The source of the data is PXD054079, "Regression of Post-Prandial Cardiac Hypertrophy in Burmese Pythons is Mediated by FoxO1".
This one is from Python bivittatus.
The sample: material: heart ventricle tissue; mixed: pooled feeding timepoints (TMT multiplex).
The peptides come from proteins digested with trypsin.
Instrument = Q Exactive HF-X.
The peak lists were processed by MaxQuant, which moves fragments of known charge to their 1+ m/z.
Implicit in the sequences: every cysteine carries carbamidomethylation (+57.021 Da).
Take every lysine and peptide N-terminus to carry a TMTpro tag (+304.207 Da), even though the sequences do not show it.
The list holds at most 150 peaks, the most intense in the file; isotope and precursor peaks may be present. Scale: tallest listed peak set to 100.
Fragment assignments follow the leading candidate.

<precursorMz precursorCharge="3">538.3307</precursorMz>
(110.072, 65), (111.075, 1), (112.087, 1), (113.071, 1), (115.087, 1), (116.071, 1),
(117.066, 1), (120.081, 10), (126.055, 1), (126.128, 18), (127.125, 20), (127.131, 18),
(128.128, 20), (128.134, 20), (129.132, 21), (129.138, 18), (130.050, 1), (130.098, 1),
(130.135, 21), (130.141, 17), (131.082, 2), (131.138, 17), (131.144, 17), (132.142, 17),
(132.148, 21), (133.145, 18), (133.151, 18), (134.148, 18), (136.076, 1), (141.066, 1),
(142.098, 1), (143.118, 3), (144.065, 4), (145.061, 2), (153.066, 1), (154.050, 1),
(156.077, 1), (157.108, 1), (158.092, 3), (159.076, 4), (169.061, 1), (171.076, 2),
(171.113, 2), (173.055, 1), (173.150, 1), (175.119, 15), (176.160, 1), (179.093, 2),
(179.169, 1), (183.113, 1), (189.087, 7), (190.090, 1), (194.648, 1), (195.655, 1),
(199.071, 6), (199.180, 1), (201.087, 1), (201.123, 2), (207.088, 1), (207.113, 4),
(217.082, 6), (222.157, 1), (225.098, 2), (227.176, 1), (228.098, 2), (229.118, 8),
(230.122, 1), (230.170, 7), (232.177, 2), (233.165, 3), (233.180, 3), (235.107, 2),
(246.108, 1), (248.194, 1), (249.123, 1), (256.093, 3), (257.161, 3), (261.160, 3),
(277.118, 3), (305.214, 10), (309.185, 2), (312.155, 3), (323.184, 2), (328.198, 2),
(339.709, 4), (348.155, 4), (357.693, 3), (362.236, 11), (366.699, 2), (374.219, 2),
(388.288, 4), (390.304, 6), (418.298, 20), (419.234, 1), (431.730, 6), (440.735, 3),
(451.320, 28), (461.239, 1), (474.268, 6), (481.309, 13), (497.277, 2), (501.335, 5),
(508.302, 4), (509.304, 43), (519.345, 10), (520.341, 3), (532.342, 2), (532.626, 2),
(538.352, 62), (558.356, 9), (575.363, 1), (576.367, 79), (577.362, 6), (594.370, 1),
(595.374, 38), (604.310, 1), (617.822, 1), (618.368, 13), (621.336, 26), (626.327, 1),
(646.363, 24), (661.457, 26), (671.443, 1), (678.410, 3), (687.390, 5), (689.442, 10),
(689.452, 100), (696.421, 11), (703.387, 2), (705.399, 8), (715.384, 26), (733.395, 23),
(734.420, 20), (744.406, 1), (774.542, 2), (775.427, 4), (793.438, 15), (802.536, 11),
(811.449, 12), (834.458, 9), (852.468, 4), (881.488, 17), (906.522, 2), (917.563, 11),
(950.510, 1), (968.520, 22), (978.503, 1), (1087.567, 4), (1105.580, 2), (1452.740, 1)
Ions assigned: y1 at 451.32, y3 at 595.37, y4 at 696.42, y5 at 811.45, b1 at 418.30, b2 at 519.35, b3 at 576.37, b4 at 689.45, b5 at 802.54, b6 at 917.56, y2-H2O at 520.34, y3-H2O at 577.36, y4-H2O at 678.41, y4-H2O 2+ at 339.71, y5-H2O at 793.44, y6-H2O at 906.52, b2-H2O at 501.34, b3-H2O at 558.36, b4-H2O at 671.44, a1 at 390.30, a4 at 661.46, a5 at 774.54, int. TGS-H2O at 228.10, int. TGS at 246.11, whole tag at 305.21, tag reporter at 126.13, tag reporter at 127.13, tag reporter at 127.13, tag reporter at 128.13, tag reporter at 128.13, tag reporter at 129.13, tag reporter at 129.14, tag reporter at 130.14, tag reporter at 130.14, tag reporter at 131.14, tag reporter at 131.14, tag reporter at 132.14, tag reporter at 132.15, tag reporter at 133.15, tag reporter at 133.15, tag reporter at 134.15
Best match: ITGLIDTGSK
Confidence: 99%
Mods: only the fixed ones | Theoretical neutral mass: 1611.9693 Da | Share of listed intensity explained: 54% | Bond coverage: 8 of 9 | Residues whose order the peaks leave open: G8-S9